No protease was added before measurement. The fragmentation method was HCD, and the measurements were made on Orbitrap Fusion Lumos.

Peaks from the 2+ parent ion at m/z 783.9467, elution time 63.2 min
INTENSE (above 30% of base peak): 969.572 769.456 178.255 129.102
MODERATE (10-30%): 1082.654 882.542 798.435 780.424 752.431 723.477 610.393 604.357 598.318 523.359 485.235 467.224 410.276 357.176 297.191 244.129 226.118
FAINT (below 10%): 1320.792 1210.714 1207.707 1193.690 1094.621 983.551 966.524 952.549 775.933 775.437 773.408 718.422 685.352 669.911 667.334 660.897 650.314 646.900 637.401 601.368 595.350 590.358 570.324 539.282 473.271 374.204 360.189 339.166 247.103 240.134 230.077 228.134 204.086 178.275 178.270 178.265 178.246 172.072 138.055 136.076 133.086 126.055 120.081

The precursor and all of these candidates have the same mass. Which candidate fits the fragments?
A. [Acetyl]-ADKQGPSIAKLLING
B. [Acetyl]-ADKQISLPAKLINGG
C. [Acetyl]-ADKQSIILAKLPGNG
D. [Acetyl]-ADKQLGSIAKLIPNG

B; [Acetyl]-ADKQISLPAKLINGG.

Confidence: 99%
Fragment assignments: int. NG at 172.072 | int. IN at 228.134 | y3-NH3 at 230.077 | int. DK at 244.129 | y3 at 247.103 | int. PAK at 297.191 | b3-H2O at 339.166 | b3 at 357.176 | y4 at 360.189 | int. LPAK at 410.276 | b4-H2O at 467.224 | y5 at 473.271 | b4 at 485.235 | int. PAKLI at 523.359 | a5 at 570.324 | b11-H2O++ at 595.350 | b5 at 598.318 | y6 at 601.368 | b11++ at 604.357 | int. PAKLIN at 637.401 | b12++ at 660.897 | y13++ at 669.911 | b6 at 685.352 | y14-H2O++ at 718.422 | y8-NH3 at 752.431 | y8 at 769.456 | p-NH3++ at 775.437 | p-NH3++ isotope at 775.933 | b7-H2O at 780.424 | b7 at 798.435 | y9 at 882.542 | y10-NH3 at 952.549 | b9 at 966.524 | y10 at 969.572 | y11 at 1082.654 | b10 at 1094.621 | y12-NH3 at 1193.690 | b11 at 1207.707 | y12 at 1210.714 | b12 at 1320.792